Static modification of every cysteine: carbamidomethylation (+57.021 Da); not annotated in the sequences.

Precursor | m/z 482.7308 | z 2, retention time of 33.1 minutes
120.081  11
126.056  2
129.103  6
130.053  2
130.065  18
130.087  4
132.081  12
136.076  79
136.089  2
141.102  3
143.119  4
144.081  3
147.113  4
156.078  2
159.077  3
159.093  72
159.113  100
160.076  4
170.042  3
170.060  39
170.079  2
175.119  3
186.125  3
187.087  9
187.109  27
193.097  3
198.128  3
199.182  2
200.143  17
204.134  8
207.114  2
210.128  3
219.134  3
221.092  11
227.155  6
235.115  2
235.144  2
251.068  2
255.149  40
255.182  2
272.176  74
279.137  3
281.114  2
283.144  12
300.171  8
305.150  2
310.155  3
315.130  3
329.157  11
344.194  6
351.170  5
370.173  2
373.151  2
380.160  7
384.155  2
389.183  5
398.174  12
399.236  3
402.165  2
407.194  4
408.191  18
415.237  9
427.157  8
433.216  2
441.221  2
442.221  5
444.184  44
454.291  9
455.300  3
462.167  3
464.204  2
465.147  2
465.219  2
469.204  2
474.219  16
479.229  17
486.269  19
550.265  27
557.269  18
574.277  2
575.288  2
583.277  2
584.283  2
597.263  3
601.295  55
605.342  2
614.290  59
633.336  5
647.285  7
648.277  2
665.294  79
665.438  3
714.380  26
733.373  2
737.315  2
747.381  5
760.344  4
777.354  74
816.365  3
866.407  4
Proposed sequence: WLDAAGM(+15.99)GK (99%)
Chemical formula: C42H65N11O13S | Theoretical neutral mass: 963.4484 Da | Error: -1.4 ppm | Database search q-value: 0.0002 | Source protein: DNA, SC005 (AO090005000254, Q2USX2) | Residues: 16-24 | Measured neutral mass: 963.447 Da | Residues whose order the peaks leave open: W1-L2
Fragment annotation: 665.294 is y7+; 272.176 is a2+; 159.093 is imm(W); 614.290 is b6+; 601.295 is y7-CH4SO+; 187.109 is y2-NH3+; 550.265 is y6+; 714.380 is y8-CH4SO+; 486.269 is y6-CH4SO+; 557.269 is b5+; 408.191 is y4+; 479.229 is y5+; 474.219 is prec-NH3++; 300.171 is b2+; 204.134 is y2+; 647.285 is y7-H2O+; 129.103 is y1-H2O+; 344.194 is y4-CH4SO+; 351.170 is y3+; 147.113 is y1+; 130.087 is y1-NH3+; 315.130 is internal-DAAG; 186.125 is y2-H2O+

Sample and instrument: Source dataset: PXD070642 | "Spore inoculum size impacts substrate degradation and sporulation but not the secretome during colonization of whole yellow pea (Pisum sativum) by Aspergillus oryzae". Species in the dataset: Lathyrus oleraceus and Aspergillus oryzae RIB40. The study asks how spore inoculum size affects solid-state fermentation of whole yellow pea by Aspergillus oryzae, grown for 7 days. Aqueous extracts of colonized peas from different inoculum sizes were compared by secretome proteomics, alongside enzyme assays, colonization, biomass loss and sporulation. Digestion: trypsin. Instrument: Orbitrap Exploris 480.